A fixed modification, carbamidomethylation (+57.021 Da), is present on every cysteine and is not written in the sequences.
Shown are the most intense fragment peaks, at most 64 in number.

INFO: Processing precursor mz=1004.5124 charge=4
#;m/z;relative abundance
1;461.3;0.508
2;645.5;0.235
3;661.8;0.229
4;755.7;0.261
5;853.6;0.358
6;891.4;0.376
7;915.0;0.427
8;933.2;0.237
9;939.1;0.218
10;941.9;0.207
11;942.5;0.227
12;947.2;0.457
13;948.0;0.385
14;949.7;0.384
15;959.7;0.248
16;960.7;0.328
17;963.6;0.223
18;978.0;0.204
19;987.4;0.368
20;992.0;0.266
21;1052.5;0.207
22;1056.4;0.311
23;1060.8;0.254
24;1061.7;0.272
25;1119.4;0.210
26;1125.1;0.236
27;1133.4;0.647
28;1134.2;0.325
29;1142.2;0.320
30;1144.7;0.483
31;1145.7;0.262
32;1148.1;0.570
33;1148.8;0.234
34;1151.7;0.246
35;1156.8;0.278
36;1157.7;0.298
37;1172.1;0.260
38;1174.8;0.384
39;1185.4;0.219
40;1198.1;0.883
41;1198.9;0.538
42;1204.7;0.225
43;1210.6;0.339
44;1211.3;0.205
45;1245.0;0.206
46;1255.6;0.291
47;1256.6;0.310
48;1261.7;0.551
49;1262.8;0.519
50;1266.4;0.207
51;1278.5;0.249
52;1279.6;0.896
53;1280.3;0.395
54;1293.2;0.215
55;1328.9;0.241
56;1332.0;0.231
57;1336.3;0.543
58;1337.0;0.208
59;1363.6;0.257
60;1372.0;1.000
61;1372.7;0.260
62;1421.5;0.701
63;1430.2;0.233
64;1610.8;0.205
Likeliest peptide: VIGVGGGGNNAVNR[Deamidated]MIENEVQGVEYIAVNTDAQALNLSK
Match confidence: speculative
Not ruled out: VIGVGGGGNNAVN[Deamidated]RMIENEVQGVEYIAVNTDAQALNLSK - speculative; VIGVGGGGN[Deamidated]NAVNRMIENEVQGVEYIAVNTDAQALNLSK - speculative; VIGVGGGGNN[Deamidated]AVNRMIENEVQGVEYIAVNTDAQALNLSK - speculative
The peaks do not settle the modification site.
Ion assignments under the best match:
1372.0,b27++
1279.6,b25++
1198.1,b24++
1421.5,b28++
1133.4,b23++
1336.3,b26++
461.3,y4
1174.8,y11
1255.6,y12-H2O
992.0,b20++
1060.8,y10
959.7,y9
645.5,y6
941.9,b19++

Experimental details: Organism(s): Bacillus subtilis subsp. subtilis str. 168. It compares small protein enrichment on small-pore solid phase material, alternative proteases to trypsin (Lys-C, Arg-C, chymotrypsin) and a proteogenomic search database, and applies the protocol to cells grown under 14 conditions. Recorded for this sample: strain: 168 trp+; material: cells (intracellular proteins); extract: Lys-C digest; method: LTQ Orbitrap Elite, CID. The protease used was trypsin. Fragment ions were generated by CID. Low-resolution MS/MS; allow 0.5 m/z on fragment masses.